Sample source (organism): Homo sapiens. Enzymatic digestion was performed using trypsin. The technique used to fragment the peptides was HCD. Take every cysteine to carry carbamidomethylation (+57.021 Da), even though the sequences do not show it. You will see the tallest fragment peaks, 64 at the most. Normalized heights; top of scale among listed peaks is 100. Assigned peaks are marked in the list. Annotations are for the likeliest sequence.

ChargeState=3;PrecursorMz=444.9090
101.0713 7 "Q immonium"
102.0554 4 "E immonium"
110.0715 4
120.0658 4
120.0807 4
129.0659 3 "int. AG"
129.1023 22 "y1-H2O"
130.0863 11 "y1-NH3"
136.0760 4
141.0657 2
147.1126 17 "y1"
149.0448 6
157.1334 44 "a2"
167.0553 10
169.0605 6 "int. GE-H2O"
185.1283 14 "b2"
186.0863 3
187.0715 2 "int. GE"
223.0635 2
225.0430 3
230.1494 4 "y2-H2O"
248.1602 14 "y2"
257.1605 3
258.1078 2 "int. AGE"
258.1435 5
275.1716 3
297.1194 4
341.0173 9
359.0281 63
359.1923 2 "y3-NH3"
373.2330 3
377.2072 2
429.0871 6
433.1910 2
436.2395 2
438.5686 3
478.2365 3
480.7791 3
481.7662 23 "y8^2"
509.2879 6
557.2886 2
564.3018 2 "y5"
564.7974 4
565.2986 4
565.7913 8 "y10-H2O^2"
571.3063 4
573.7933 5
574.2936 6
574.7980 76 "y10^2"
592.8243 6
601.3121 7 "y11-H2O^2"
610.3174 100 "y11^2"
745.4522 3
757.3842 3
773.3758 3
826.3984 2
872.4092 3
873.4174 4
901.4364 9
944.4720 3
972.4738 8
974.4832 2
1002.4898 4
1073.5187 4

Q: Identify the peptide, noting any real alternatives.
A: LAGEIRETSQTK
Estimated probability: 99%